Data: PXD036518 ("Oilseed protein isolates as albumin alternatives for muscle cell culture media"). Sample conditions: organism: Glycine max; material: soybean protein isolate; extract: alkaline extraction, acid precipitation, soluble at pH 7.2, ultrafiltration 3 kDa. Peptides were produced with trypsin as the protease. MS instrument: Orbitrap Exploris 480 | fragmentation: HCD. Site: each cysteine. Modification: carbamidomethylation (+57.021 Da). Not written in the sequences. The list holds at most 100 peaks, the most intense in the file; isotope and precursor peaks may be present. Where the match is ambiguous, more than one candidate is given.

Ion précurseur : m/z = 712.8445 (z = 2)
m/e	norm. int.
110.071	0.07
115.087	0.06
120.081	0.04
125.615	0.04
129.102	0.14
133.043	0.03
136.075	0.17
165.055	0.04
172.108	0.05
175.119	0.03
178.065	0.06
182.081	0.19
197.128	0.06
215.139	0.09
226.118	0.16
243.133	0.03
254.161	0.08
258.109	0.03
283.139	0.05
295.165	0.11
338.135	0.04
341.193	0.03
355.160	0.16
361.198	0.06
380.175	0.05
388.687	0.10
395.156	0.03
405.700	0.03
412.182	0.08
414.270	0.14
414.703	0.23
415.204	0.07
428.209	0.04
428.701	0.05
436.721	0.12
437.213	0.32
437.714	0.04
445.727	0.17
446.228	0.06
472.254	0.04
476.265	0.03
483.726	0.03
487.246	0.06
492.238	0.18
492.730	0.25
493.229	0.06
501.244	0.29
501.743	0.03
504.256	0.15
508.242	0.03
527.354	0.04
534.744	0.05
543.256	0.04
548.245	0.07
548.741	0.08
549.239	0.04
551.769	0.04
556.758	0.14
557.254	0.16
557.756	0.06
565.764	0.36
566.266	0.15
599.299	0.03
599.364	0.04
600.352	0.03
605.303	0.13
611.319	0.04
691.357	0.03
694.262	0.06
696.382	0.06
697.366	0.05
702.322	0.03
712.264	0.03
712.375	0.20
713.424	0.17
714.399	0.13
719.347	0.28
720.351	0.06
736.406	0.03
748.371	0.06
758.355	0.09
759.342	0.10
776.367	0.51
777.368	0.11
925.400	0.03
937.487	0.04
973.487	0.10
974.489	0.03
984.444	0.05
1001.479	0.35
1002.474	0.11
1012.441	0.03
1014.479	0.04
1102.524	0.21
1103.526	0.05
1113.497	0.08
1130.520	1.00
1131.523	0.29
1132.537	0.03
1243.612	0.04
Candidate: RPSYTNGPQEIY
Chance of being right: 0.99
Formula: C63H93N17O21; Calculated monoisotopic mass: 1423.6732 Da; Observed mass: 1423.674 Da
Ions assigned: 1130.520 b10; 776.367 b7; 565.764 b10^2; 1001.479 b9; 437.213 b8^2; 1131.523 b10 13C; 501.244 b9^2; 719.347 b6; 492.730 b9-17^2; 1102.524 a10; 182.081 y1; 492.238 b9-18^2; 136.075 imm Y; 226.118 int PQ; 355.160 int PQE; 557.254 b10-17^2; 566.266 b10^2 13C; 504.256 b4; 556.758 b10-18^2; 605.303 b5; 1002.474 b9 13C; 295.165 y2; 777.368 b7 13C; 973.487 a9; 388.687 b7^2; 759.342 b7-17; 758.355 b7-18; 215.139 int EI-28; 412.182 int GPQE; 254.161 b2; 1113.497 b10-17; 720.351 b6 13C; 557.756 b10-17^2 13C; 493.229 b9-17^2 13C; 748.371 a7; 380.175 b7-17^2; 428.701 b8-17^2; 1103.526 a10 13C; 984.444 b9-17; 283.139 int GPQ; 428.209 b8-18^2; 437.714 b8^2 13C; 1243.612 b11; 974.489 a9 13C; 341.193 b3; 501.743 b9^2 13C; 258.109 int QE; 243.133 int EI; 702.322 b6-17; 476.265 a4